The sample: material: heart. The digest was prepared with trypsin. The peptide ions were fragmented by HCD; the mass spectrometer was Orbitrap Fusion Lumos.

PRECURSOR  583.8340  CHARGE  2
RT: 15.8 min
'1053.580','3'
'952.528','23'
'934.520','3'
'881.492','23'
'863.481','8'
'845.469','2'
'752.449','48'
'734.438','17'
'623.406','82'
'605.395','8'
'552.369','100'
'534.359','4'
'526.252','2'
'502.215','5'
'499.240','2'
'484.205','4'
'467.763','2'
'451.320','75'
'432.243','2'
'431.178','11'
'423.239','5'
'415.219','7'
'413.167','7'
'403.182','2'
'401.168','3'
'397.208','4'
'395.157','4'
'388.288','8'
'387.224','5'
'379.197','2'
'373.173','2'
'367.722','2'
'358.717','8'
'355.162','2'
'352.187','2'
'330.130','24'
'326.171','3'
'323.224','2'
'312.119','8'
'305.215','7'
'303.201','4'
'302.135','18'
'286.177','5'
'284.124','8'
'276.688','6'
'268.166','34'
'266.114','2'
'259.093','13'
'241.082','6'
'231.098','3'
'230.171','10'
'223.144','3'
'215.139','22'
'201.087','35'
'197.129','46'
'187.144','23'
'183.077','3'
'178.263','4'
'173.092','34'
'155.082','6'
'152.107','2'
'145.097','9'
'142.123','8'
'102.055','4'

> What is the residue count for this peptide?
It contains 8 residues.

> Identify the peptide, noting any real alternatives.
ITAEEATK[TMTpro]
Reliability: 99%

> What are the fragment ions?
102.055: E immonium
145.097: internal TA-CO
155.082: internal TA-H2O
173.092: internal TA
183.077: internal AE-H2O
187.144: a2
197.129: b2-H2O
201.087: internal AE
215.139: b2
231.098: internal EE-CO
241.082: internal EE-H2O
259.093: internal EE
268.166: b3-H2O
284.124: internal TAE-H2O
286.177: b3
302.135: internal TAE
305.215: tag ion
312.119: internal AEE-H2O
330.130: internal AEE
367.722: y4-H2O++
387.224: a4
397.208: b4-H2O
401.168: internal AEEA
415.219: b4
431.178: internal TAEE
432.243: y5-H2O++
451.320: y1
467.763: y6-H2O++
526.252: b5-H2O
534.359: y2-H2O
552.369: y2
605.395: y3-H2O
623.406: y3
734.438: y4-H2O
752.449: y4
863.481: y5-H2O
881.492: y5
934.520: y6-H2O
952.528: y6
1053.580: y7

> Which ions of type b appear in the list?
b2, b3 and b4.

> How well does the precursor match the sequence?
Calc. m/z 583.8330, error +1.7 ppm.